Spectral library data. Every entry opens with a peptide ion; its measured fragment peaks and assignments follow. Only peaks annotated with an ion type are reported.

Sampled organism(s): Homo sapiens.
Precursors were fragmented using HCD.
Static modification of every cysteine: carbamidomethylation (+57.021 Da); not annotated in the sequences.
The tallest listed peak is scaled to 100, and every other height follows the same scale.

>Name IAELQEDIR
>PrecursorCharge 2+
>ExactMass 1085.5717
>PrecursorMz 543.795
| peak_mz | rel_int | label |
| ----- | ----- | ----- |
| 157.135 | 51 | a2 |
| 158.094 | 1 | y1-NH3 |
| 173.095 | 2 | internal AE-CO |
| 175.121 | 18 | y1 |
| 185.130 | 65 | b2 |
| 201.088 | 12 | internal AE |
| 215.141 | 7 | internal EL-CO |
| 225.125 | 8 | internal EL-H2O |
| 242.152 | 10 | internal LQ |
| 243.136 | 2 | internal EL |
| 286.180 | 4 | a3 |
| 288.205 | 75 | y2 |
| 296.162 | 1 | b3-H2O |
| 314.173 | 39 | b3 |
| 321.667 | 3 | y5-H2O^2+ |
| 330.672 | 1 | y5^2+ |
| 353.185 | 7 | internal ELQ-H2O |
| 355.129 | 1 | internal QED-H2O |
| 371.196 | 3 | internal ELQ |
| 373.136 | 3 | internal QED |
| 387.215 | 4 | y6^2+ |
| 399.265 | 3 | a4 |
| 403.234 | 15 | y3 |
| 427.261 | 8 | b4 |
| 442.232 | 3 | internal AELQ |
| 486.226 | 1 | internal LQED |
| 532.277 | 31 | y4 |
| 643.312 | 12 | y5-NH3 |
| 660.336 | 64 | y5 |
| 756.399 | 1 | y6-NH3 |
| 773.421 | 67 | y6 |
| 799.393 | 1 | b7 |
| 902.464 | 100 | y7 |
| 955.489 | 1 | y8-H2O |
| 956.481 | 3 | y8-NH3 |
| 973.502 | 77 | y8 |
$$$$
Probability: 0.99